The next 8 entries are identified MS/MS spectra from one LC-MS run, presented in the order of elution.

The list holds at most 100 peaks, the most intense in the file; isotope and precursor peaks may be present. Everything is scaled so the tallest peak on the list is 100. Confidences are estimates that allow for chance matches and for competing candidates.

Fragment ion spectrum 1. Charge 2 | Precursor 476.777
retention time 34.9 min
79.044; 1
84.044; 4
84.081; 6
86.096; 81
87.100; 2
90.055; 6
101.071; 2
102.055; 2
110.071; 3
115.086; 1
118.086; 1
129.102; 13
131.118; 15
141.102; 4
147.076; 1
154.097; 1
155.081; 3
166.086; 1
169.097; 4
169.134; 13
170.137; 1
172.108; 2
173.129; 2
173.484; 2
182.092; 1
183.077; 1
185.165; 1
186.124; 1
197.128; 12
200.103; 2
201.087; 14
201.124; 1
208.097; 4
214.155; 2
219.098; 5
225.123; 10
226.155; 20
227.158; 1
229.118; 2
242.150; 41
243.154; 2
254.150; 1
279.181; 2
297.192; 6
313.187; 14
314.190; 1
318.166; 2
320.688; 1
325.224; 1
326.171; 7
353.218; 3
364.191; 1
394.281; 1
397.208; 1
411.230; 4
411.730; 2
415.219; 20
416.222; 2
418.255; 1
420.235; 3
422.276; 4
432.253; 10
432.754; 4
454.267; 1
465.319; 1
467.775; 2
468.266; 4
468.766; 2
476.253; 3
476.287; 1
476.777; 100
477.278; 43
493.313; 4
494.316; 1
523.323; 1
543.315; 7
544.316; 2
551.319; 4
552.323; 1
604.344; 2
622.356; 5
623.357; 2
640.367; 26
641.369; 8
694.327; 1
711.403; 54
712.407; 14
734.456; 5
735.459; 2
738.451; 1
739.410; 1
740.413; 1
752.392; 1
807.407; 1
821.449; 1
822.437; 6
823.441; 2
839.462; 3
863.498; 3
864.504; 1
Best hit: IQAPKPVEA (confidence 0.99)
Marked peaks: 84.044: imm E-H2O; 84.081: imm K-NH3; 86.096: imm L/I; 87.100: imm L/I isotope; 90.055: y1; 101.071: imm Q; 102.055: imm E; 141.102: internal AP-CO; 169.097: internal AP; 169.134: internal PV-CO; 170.137: internal PV-CO isotope; 172.108: internal QA-CO; 197.128: internal PV; 200.103: internal QA; 201.087: y2-H2O; 201.124: internal VE-CO; 214.155: a2; 219.098: y2; 225.123: b2-NH3; 226.155: internal PK; 227.158: internal PK isotope; 229.118: internal VE; 242.150: b2; 243.154: b2 isotope; 297.192: internal APK; 313.187: b3; 314.190: b3 isotope; 318.166: y3; 320.688: y6++; 325.224: internal KPV; 326.171: internal PVE; 397.208: y4-H2O; 411.230: y8-H2O++; 411.730: y8-H2O++ isotope; 415.219: y4; 416.222: y4 isotope; 420.235: y8++; 422.276: internal PKPV; 432.253: b8++; 432.754: b8++ isotope; 454.267: internal KPVE; 467.775: precursor-H2O++; 468.266: precursor-NH3++; 468.766: precursor-NH3++ isotope; 476.777: precursor++; 477.278: precursor++ isotope; 543.315: y5; 544.316: y5 isotope; 551.319: internal PKPVE; 552.323: internal PKPVE isotope; 622.356: y6-H2O; 623.357: y6-H2O isotope; 640.367: y6; 641.369: y6 isotope; 711.403: y7; 712.407: y7 isotope; 734.456: b7; 735.459: b7 isotope; 821.449: y8-H2O; 822.437: y8-NH3; 823.441: y8-NH3 isotope; 839.462: y8; 863.498: b8; 864.504: b8 isotope

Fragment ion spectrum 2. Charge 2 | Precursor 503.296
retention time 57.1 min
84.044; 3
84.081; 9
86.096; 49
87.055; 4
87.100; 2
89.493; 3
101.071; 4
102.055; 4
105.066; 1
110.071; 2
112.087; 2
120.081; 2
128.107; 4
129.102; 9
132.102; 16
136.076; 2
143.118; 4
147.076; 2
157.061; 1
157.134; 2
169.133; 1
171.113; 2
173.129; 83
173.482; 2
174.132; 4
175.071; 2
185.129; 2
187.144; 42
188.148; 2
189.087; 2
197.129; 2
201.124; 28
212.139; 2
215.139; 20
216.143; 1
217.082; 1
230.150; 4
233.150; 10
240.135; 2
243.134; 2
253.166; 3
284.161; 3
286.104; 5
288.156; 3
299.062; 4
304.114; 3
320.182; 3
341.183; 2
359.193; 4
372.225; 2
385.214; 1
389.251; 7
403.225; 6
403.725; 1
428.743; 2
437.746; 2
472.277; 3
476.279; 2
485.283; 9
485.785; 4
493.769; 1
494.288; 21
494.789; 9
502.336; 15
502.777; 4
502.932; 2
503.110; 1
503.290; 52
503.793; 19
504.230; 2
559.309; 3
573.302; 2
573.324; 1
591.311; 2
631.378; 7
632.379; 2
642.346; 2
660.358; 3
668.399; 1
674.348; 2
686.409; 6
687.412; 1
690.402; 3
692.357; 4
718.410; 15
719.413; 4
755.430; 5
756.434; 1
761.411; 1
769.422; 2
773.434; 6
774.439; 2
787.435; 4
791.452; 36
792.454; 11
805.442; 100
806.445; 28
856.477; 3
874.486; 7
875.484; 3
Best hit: TLTKELSTL (confidence 0.99)
Marked peaks: 84.044: imm E-H2O; 84.081: imm K-NH3; 86.096: imm L/I; 87.100: imm L/I isotope; 102.055: imm E; 132.102: y1; 187.144: a2; 188.148: a2 isotope; 197.129: b2-H2O; 215.139: b2; 216.143: b2 isotope; 233.150: y2; 320.182: y3; 341.183: internal TKE-H2O; 359.193: internal TKE; 428.743: b8-H2O++; 437.746: b8++; 472.277: internal LTKE; 494.288: precursor-H2O++; 494.789: precursor-H2O++ isotope; 573.324: b5; 668.399: b6-H2O; 686.409: b6; 687.412: b6 isotope; 690.402: y6; 755.430: b7-H2O; 756.434: b7-H2O isotope; 773.434: b7; 774.439: b7 isotope; 791.452: y7; 792.454: y7 isotope; 856.477: b8-H2O; 874.486: b8; 875.484: b8 isotope

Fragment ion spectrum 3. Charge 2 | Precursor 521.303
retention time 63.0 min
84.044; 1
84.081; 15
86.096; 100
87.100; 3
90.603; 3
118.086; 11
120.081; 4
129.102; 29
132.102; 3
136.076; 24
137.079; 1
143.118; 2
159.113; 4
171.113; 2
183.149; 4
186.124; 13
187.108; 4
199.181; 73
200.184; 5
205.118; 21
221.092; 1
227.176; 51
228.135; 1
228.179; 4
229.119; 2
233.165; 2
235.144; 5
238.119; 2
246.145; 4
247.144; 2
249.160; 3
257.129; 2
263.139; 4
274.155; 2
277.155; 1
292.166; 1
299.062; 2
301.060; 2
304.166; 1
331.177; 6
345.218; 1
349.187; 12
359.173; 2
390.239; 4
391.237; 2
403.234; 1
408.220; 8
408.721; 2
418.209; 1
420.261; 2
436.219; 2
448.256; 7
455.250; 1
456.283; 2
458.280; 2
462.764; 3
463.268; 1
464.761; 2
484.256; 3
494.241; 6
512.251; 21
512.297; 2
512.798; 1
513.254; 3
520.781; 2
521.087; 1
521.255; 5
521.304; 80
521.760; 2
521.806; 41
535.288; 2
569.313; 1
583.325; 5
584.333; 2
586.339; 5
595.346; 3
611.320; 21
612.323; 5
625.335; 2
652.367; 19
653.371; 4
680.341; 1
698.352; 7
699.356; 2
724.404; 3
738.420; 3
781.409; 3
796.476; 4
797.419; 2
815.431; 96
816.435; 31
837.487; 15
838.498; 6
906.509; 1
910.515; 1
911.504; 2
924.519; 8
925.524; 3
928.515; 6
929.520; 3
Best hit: LLYGKYVSV (confidence 0.99)
Marked peaks: 84.081: imm K-NH3; 86.096: imm L/I; 87.100: imm L/I isotope; 118.086: y1; 136.076: imm Y; 137.079: imm Y isotope; 186.124: internal GK; 187.108: y2-H2O; 199.181: a2; 200.184: a2 isotope; 205.118: y2; 221.092: internal YG; 227.176: b2; 228.179: b2 isotope; 235.144: internal YV-CO; 249.160: internal LY-CO; 263.139: internal YV; 277.155: internal LY; 292.166: internal KY; 349.187: internal YGK; 390.239: b3; 391.237: internal KYV; 408.220: y7++; 408.721: y7++ isotope; 448.256: internal GKYV; 462.764: b8++; 463.268: b8++ isotope; 464.761: y8++; 512.251: internal YGKY; 512.297: precursor-H2O++; 512.798: precursor-H2O++ isotope; 513.254: internal YGKY isotope; 521.304: precursor++; 521.806: precursor++ isotope; 595.346: y5; 652.367: y6; 653.371: y6 isotope; 738.420: b6; 797.419: y7-H2O; 815.431: y7; 816.435: y7 isotope; 837.487: b7; 838.498: b7 isotope; 906.509: b8-H2O; 924.519: b8; 925.524: b8 isotope; 928.515: y8; 929.520: y8 isotope
Probably co-isolated: KVMVQPINL, charge 2, m/z 521.31; its peaks: 132.102: y1; 246.145: y2; 456.283: y4; 458.280: b4; 586.339: b5; 796.476: b7; 910.515: b8

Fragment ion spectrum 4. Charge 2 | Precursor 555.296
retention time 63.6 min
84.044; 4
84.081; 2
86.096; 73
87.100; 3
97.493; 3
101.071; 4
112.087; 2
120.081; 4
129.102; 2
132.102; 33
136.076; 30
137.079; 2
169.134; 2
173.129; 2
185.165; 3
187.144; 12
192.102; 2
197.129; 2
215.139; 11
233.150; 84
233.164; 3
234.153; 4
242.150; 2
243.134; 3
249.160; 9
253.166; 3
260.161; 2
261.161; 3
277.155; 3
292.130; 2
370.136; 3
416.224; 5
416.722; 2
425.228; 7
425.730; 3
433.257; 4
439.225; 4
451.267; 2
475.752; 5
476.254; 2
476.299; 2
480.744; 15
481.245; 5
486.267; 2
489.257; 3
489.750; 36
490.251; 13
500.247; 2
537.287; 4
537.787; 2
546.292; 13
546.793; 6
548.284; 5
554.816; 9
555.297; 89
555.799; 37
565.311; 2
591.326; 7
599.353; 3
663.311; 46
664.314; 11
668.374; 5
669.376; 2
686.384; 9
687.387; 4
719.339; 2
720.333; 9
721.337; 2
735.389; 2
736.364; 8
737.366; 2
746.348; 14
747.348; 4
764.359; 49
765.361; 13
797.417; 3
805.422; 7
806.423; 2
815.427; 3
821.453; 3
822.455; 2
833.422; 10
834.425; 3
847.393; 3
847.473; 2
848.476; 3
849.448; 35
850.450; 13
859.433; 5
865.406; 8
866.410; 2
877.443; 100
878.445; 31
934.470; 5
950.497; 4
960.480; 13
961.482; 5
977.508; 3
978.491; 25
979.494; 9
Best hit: YLRDDTITL (confidence 0.99)
Marked peaks: 86.096: imm L/I; 87.100: imm L/I isotope; 112.087: imm R-NH3; 132.102: y1; 136.076: imm Y; 137.079: imm Y isotope; 215.139: y2-H2O; 233.150: y2; 234.153: y2 isotope; 249.160: a2; 277.155: b2; 433.257: b3; 439.225: b7++; 480.744: b8-H2O++; 481.245: b8-H2O++ isotope; 489.750: b8++; 490.251: b8++ isotope; 500.247: internal LRDD; 546.292: precursor-H2O++; 546.793: precursor-H2O++ isotope; 548.284: b4; 555.297: precursor++; 555.799: precursor++ isotope; 663.311: b5; 664.314: b5 isotope; 736.364: a6; 737.366: a6 isotope; 746.348: b6-H2O; 747.348: b6-H2O isotope; 764.359: b6; 765.361: b6 isotope; 815.427: y7-H2O; 849.448: a7; 850.450: a7 isotope; 859.433: b7-H2O; 877.443: b7; 878.445: b7 isotope; 950.497: a8; 960.480: b8-H2O; 961.482: b8-H2O isotope; 978.491: b8; 979.494: b8 isotope

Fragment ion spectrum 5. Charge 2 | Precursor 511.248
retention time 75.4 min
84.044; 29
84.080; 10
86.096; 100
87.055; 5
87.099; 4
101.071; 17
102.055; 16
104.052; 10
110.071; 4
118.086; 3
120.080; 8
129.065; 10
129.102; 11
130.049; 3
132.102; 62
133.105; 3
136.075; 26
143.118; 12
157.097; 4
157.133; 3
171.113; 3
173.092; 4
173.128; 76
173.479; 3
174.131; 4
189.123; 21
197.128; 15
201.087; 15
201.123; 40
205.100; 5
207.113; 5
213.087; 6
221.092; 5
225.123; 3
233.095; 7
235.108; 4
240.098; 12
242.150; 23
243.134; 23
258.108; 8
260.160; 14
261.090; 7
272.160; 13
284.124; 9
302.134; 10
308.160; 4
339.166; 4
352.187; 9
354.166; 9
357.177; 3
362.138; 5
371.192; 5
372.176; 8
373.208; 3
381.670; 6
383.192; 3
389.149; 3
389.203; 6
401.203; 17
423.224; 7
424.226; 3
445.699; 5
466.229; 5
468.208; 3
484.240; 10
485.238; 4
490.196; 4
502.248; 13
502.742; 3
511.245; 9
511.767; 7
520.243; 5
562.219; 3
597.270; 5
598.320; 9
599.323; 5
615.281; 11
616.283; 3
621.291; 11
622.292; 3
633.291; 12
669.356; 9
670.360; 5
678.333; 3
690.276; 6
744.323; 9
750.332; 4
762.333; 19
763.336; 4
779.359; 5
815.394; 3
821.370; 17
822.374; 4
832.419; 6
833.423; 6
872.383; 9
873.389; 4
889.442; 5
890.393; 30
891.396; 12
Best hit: SLAETMEQI (confidence 0.99)
Marked peaks: 84.044: imm E-H2O; 86.096: imm L/I; 87.099: imm L/I isotope; 101.071: imm Q; 102.055: imm E; 104.052: imm M; 132.102: y1; 133.105: y1 isotope; 173.092: internal AE-CO; 173.128: a2; 174.131: a2 isotope; 201.087: internal AE; 201.123: b2; 205.100: internal TM-CO; 233.095: internal TM; 240.098: internal EQ-H2O; 242.150: y2-H2O; 243.134: y2-NH3; 258.108: internal EQ; 260.160: y2; 261.090: internal ME; 272.160: b3; 284.124: internal AET-H2O; 302.134: internal AET; 362.138: internal ETM; 371.192: y3-H2O; 372.176: y3-NH3; 373.208: a4; 383.192: b4-H2O; 389.149: internal MEQ; 389.203: y3; 401.203: b4; 484.240: b5-H2O; 490.196: internal TMEQ; 502.248: b5; 511.245: precursor++; 520.243: y4; 615.281: b6-H2O; 616.283: b6-H2O isotope; 621.291: y5; 622.292: y5 isotope; 633.291: b6; 744.323: b7-H2O; 750.332: y6; 762.333: b7; 763.336: b7 isotope; 821.370: y7; 822.374: y7 isotope; 872.383: b8-H2O; 873.389: b8-H2O isotope; 890.393: b8; 891.396: b8 isotope

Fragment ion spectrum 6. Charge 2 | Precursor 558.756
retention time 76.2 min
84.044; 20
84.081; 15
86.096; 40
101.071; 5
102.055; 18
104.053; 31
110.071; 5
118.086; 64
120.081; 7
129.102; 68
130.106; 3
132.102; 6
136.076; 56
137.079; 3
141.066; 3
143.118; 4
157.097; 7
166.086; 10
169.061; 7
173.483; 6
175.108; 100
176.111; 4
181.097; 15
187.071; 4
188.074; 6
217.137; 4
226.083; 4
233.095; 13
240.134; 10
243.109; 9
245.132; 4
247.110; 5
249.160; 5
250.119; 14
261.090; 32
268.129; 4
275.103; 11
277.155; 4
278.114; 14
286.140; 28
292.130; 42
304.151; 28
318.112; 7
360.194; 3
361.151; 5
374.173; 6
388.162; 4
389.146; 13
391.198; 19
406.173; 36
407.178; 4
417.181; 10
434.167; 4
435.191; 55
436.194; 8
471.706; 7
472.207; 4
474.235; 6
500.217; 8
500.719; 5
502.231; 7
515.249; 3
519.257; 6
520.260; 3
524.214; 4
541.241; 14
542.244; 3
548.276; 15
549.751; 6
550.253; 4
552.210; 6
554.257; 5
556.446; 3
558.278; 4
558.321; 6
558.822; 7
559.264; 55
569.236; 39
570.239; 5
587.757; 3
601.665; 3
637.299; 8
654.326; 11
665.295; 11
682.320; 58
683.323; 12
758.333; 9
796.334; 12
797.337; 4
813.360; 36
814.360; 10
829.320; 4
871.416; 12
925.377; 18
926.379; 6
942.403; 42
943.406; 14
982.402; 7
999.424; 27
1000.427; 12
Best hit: YQNYIMEGV (confidence 0.99)
Marked peaks: 84.044: imm E-H2O; 86.096: imm L/I; 101.071: imm Q; 102.055: imm E; 104.053: imm M; 118.086: y1; 136.076: imm Y; 137.079: imm Y isotope; 157.097: y2-H2O; 169.061: internal EG-H2O; 175.108: y2; 176.111: y2 isotope; 187.071: internal EG; 217.137: internal IM-CO; 233.095: internal ME-CO; 243.109: internal QN; 245.132: internal IM; 249.160: internal YI-CO; 250.119: internal NY-CO; 261.090: internal ME; 275.103: b2-NH3; 277.155: internal YI; 278.114: internal NY; 286.140: y3-H2O; 292.130: b2; 304.151: y3; 318.112: internal MEG; 374.173: internal IME; 388.162: b3-H2O; 389.146: b3-NH3; 391.198: internal NYI; 406.173: b3; 407.178: b3 isotope; 417.181: y4-H2O; 435.191: y4; 436.194: y4 isotope; 519.257: internal QNYI; 520.260: internal QNYI isotope; 541.241: a4; 542.244: a4 isotope; 548.276: y5; 549.751: precursor-H2O++; 550.253: precursor-H2O++ isotope; 552.210: b4-NH3; 569.236: b4; 570.239: b4 isotope; 654.326: a5; 665.295: b5-NH3; 682.320: b5; 683.323: b5 isotope; 796.334: b6-NH3; 797.337: b6-NH3 isotope; 813.360: b6; 814.360: b6 isotope; 925.377: b7-NH3; 926.379: b7-NH3 isotope; 942.403: b7; 943.406: b7 isotope; 982.402: b8-NH3; 999.424: b8; 1000.427: b8 isotope

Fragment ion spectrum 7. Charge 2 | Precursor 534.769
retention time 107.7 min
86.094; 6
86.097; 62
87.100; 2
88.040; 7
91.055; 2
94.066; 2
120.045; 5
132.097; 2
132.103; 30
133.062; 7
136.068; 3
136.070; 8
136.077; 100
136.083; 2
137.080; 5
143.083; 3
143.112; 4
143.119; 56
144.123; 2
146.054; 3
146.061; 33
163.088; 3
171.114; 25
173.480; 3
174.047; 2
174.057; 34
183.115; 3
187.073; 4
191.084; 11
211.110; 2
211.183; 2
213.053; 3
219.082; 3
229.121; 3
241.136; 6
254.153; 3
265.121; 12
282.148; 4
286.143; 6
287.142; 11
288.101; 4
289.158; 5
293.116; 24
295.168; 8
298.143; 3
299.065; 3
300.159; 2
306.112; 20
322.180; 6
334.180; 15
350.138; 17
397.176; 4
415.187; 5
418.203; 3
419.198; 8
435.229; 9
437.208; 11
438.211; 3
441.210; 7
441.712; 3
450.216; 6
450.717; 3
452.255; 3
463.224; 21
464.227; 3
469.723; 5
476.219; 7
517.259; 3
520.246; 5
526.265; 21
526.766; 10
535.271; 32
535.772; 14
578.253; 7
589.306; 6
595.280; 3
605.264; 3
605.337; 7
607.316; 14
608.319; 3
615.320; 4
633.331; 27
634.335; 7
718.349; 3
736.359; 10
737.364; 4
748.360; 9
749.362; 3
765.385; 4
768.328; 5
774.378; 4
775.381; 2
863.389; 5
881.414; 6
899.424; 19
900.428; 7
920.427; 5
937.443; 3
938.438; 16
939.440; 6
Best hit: SMLAELEYL (confidence 0.95)
Marked peaks: 86.097: imm L/I; 87.100: imm L/I isotope; 132.103: y1; 136.077: imm Y; 137.080: imm Y isotope; 219.082: b2; 295.168: y2; 526.265: precursor-NH3++; 526.766: precursor-NH3++ isotope; 774.378: b7; 775.381: b7 isotope; 937.443: b8

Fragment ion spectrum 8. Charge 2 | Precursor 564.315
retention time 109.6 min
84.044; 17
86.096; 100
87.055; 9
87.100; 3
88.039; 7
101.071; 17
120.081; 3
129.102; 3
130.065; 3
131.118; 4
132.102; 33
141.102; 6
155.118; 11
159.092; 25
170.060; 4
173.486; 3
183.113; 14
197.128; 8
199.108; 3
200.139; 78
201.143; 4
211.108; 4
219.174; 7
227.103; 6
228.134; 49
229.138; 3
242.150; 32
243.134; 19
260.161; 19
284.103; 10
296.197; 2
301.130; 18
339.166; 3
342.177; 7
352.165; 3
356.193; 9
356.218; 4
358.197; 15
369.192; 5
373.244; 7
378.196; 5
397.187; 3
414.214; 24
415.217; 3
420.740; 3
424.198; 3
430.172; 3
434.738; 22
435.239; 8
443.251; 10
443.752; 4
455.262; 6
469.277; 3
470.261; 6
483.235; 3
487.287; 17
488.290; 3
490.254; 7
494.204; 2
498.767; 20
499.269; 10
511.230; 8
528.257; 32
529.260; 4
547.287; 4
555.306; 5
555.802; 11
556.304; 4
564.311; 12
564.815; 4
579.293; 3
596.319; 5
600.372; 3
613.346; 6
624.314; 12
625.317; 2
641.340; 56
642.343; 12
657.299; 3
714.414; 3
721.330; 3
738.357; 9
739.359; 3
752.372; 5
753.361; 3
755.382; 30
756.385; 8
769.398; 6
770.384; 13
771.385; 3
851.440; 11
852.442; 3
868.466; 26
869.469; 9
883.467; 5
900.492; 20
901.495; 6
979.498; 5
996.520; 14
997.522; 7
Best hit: NIWNINLQL (confidence 0.99)
Marked peaks: 84.044: imm Q-NH3; 86.096: imm L/I; 87.055: a1; 87.100: imm L/I isotope; 101.071: imm Q; 132.102: y1; 159.092: imm W; 200.139: a2; 201.143: a2 isotope; 211.108: b2-NH3; 228.134: b2; 229.138: b2 isotope; 242.150: y2-H2O; 243.134: y2-NH3; 260.161: y2; 301.130: internal WN; 342.177: internal NIN; 356.193: internal NLQ; 356.218: y3-NH3; 373.244: y3; 397.187: b3-NH3; 414.214: b3; 415.217: b3 isotope; 455.262: internal NINL; 469.277: y4-H2O; 470.261: y4-NH3; 487.287: y4; 488.290: y4 isotope; 511.230: b4-NH3; 528.257: b4; 529.260: b4 isotope; 555.306: precursor-H2O++; 555.802: precursor-NH3++; 556.304: precursor-NH3++ isotope; 564.311: precursor++; 564.815: precursor++ isotope; 600.372: y5; 613.346: a5; 624.314: b5-NH3; 625.317: b5-NH3 isotope; 641.340: b5; 642.343: b5 isotope; 714.414: y6; 738.357: b6-NH3; 739.359: b6-NH3 isotope; 755.382: b6; 756.385: b6 isotope; 851.440: b7-NH3; 852.442: b7-NH3 isotope; 868.466: b7; 869.469: b7 isotope; 883.467: y7-NH3; 900.492: y7; 901.495: y7 isotope; 979.498: b8-NH3; 996.520: b8; 997.522: b8 isotope

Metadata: Material from Homo sapiens was analysed. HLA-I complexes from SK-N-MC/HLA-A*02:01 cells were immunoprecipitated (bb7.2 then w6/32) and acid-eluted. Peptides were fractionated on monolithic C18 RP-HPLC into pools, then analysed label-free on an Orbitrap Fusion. Experimental condition: run type: fraction series; strain: SK-N-MC expressing HLA-A*02:01; material: cells; health: Ewing sarcoma; treatment: interferon gamma; dose: 100 IU/mL; time: 24 h; extract: HLA class I peptides (bb7.2 immunoprecipitation); fraction: 1. There was no protease digestion in this experiment. Instrument: Orbitrap Fusion; fragmentation: HCD.